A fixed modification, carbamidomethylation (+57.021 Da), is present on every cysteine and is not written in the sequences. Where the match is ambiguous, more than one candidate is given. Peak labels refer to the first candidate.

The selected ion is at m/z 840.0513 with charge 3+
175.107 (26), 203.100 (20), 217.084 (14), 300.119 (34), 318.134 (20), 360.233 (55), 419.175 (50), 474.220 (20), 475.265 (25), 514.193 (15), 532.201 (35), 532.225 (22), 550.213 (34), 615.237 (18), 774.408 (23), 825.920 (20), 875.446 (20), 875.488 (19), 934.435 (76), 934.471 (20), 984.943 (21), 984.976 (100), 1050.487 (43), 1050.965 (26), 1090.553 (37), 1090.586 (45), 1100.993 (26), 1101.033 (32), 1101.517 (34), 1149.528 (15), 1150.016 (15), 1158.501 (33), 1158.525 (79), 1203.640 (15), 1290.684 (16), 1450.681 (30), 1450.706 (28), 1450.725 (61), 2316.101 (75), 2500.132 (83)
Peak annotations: 175.107: a2, 203.100: b2, 300.119: b3-H2O, 318.134: b3, 360.233: y3, 419.175: b4, 475.265: y4, 532.201: b5-H2O, 550.213: b5, 825.920: y14^2, 875.488: y7, 934.435: y16^2, 984.976: y17^2, 1050.487: y18^2, 1090.553: y9, 1100.993: y19^2, 1149.528: y20-H2O^2, 1150.016: y20-NH3^2, 1158.525: y20^2, 1203.640: y10, 1290.684: y11, 1450.706: y12
Shortlist:
1. TTDTMTGCTVCSISQTWLDGKR (high)
Formula: C102H168N30O38S3; Calculated monoisotopic mass: 2517.1298 Da; Bonds covered: 13 of 21; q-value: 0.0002; Precursor neutral mass: 2517.132 Da; Order taken from the database: G7-C8, T9-V10, S14-Q15, T16-L18, G20-R22

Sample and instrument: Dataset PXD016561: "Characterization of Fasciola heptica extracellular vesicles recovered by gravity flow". Taxon: Fasciola hepatica. The study characterises the protein cargo of extracellular vesicles released in vitro by adult Fasciola hepatica and isolated by a gravity flow dialysis method, comparing it with vesicles from differential centrifugation, and tests their immunomodulatory effects on murine dendritic cells. The deposited data are a shotgun proteomics identification of the gravity-flow vesicles. Extracellular vesicles from 5 h adult worm excretory-secretory culture, concentrated by gravity flow dialysis (1000 kDa) and 0.2 µm filtered; in-solution trypsin digestion, C18 stage tip, nanoLC-ESI-MS/MS on Orbitrap Fusion, Mascot/Scaffold search. The sample: material: extracellular vesicles from excretory-secretory products; time: adult stage, 5 h culture; extract: gravity flow dialysis isolation. Digested with trypsin.